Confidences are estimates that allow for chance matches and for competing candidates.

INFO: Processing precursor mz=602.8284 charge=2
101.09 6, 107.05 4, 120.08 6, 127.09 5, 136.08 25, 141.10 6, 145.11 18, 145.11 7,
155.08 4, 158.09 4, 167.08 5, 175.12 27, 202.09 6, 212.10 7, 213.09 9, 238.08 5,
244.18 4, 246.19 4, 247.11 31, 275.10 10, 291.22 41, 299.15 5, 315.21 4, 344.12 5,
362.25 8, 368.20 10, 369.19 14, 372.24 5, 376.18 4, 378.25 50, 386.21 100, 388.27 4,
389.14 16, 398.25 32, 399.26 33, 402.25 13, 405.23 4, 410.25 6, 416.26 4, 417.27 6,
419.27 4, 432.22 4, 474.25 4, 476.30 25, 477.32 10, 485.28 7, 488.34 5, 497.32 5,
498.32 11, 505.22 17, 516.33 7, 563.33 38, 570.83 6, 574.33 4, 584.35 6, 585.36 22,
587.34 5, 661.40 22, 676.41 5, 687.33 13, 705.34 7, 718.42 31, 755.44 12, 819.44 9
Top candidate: (+144.10)-IM(+15.99)SIVDPNR
ID confidence: 90%
Modified residues: an iTRAQ 4-plex tag on the N-terminus and oxidation on M2
Elemental formula: C48[13C]3H89N14[15N]O16S
Calculated monoisotopic mass: 1203.6403 Da
Explained intensity: 25%
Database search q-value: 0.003
From protein: Alpha-actinin-1 (ACTN1, P12814)
Protein's organism: Homo sapiens
Residues whose order the peaks leave open: I1-M2, S3-D6, P7-N8
Assignments:
175.12,y1
386.21,y3
405.23,b2
819.44,b6
158.09,y1-NH3
368.20,y3-H2O
369.19,y3-NH3
474.25,b3-H2O
587.34,b4-H2O
755.44,b6-CH4SO
570.83,p-CH4SO²⁺
145.11,cleaved tag

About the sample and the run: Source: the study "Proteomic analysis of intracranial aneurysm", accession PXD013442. The origin of the sample is Homo sapiens. The study examines the proteomic basis of intracranial aneurysm formation, rupture and subsequent cerebral vasospasm. Pooled brain vessel tissue and serum from three patient subgroups with intracranial aneurysm and a control group without cerebrovascular disorder were compared by iTRAQ labelling, with each run holding all four groups. The sample: material: brain vessel tissue; groups in itraq mix: control and three intracranial aneurysm subgroups (pooled). The digestion used trypsin. Acquisition details: instrument LTQ Orbitrap, fragmentation HCD.